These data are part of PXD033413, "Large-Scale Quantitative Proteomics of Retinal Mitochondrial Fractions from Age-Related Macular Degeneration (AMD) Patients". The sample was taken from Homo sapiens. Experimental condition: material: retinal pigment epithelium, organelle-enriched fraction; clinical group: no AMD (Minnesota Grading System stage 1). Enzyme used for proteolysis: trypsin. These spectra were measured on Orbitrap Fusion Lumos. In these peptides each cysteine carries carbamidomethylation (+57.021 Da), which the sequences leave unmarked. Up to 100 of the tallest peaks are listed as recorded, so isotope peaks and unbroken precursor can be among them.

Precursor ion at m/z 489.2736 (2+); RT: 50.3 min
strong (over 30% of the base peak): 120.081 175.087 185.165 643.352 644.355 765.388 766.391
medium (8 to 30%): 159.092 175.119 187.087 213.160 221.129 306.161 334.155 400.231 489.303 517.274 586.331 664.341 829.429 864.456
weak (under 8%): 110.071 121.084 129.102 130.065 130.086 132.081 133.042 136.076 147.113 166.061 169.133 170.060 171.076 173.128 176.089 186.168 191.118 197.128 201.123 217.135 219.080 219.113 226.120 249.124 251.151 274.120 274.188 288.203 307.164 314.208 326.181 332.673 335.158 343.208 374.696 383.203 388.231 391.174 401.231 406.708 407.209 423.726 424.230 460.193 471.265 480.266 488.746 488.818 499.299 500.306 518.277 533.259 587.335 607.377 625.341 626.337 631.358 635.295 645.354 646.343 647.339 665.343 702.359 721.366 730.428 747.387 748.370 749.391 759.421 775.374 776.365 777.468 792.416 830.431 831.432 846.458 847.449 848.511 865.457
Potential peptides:
1) LVTFENVR	99%
PTMs: none | Elemental formula: C44H72N12O13 | Monoisotopic mass: 976.5342 Da | Intensity explained: 46% | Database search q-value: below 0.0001 | Observed mass: 976.533 Da
Assignments:
175.119	y1
274.188	y2
388.231	y3
517.274	y4
664.341	y5
332.673	y5²⁺
765.388	y6
383.203	y6²⁺
864.456	y7
213.160	b2
314.208	b3
423.726	y7-H2O²⁺
185.165	a2
480.266	p-H2O²⁺
173.128	internal VT-CO
201.123	internal VT
221.129	internal TF-CO
249.124	internal TF
120.081	immonium F
121.084	immonium F 13C
186.168	a2 13C
424.230	y7-H2O²⁺ 13C
518.277	y4 13C
665.343	y5 13C
766.391	y6 13C
865.457	y7 13C
Probable co-eluting peptide: FWGSVGPAR [z=2] - b2 334.155, y3 343.208, b3 391.174, y4 400.231, y5 499.299, y6 586.331, y7 643.352, y8 829.429